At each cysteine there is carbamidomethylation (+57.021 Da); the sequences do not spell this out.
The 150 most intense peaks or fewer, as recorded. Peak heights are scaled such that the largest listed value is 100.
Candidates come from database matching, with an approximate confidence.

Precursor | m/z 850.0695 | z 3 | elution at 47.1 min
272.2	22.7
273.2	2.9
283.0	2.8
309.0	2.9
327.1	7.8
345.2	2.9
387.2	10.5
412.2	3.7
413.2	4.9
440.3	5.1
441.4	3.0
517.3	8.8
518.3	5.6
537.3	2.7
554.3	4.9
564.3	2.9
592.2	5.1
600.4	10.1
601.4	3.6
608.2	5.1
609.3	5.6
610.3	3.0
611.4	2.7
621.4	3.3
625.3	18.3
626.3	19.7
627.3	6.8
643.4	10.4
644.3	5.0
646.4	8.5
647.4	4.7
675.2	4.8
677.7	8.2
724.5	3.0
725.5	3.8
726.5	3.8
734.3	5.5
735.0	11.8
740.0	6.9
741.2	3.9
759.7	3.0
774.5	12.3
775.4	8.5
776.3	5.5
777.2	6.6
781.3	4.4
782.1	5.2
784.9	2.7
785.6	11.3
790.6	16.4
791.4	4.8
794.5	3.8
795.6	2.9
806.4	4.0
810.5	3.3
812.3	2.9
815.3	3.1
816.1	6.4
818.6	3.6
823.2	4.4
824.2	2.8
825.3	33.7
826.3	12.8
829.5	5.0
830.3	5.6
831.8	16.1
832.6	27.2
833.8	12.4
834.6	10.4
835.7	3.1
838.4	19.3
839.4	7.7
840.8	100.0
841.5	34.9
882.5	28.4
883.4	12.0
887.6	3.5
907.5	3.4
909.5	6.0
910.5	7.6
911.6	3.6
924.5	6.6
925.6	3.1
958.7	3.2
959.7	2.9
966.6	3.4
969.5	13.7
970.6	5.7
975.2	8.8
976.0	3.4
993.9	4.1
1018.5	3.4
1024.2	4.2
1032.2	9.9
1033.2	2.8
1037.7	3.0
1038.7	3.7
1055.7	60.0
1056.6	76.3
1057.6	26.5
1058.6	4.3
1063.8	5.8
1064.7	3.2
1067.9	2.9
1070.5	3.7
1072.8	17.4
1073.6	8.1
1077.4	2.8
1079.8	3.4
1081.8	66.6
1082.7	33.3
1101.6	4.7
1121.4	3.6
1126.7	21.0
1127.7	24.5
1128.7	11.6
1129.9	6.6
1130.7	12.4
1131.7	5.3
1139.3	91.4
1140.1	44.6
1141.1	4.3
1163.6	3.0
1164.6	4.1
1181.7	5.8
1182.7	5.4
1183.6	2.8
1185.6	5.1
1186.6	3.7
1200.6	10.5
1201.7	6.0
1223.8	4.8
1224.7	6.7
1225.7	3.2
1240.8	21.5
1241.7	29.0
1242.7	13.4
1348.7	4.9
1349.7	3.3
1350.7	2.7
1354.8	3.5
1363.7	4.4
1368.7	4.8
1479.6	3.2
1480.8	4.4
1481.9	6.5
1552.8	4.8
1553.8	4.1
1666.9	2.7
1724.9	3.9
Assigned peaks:
mz,ion
272.2,y2
387.2,y3
600.4,y5
825.3,y7
882.5,y8
969.5,y9
1070.5,y10
1185.6,y11
1348.7,y12
1101.6,b10
1200.6,b11
1363.7,b12
790.6,b14++
1666.9,b15
975.2,b18++
1032.2,b19++
1081.8,b20++
1139.3,b21++
1072.8,b20-H2O++
601.4,y5 isotope
826.3,y7 isotope
883.4,y8 isotope
970.6,y9 isotope
1186.6,y11 isotope
1201.7,b11 isotope
1349.7,y12 isotope
Sequence: IHLTTGTDFDVYDTSGPQNVDPR
ID confidence: confident
Mods: none; Molecular formula: C110H166N30O40; Monoisotopic mass: 2547.1878 Da; Precursor error: -0.4 ppm; Explained intensity: 27%; Source protein: Uncharacterized protein (CHLRE_05g240850v5, A8J841); Species: Chlamydomonas reinhardtii; Measured neutral mass: 2547.187 Da; Order not fixed by the main ion series: I1-D10, P17-Q18, P22-R23

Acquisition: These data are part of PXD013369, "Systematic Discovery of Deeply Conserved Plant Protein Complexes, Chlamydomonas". The sample analysed here came from Chlamydomonas reinhardtii. Proteins were cut into peptides with trypsin. Method used for fragmentation: CID. Fragment m/z values are accurate only to about 0.5.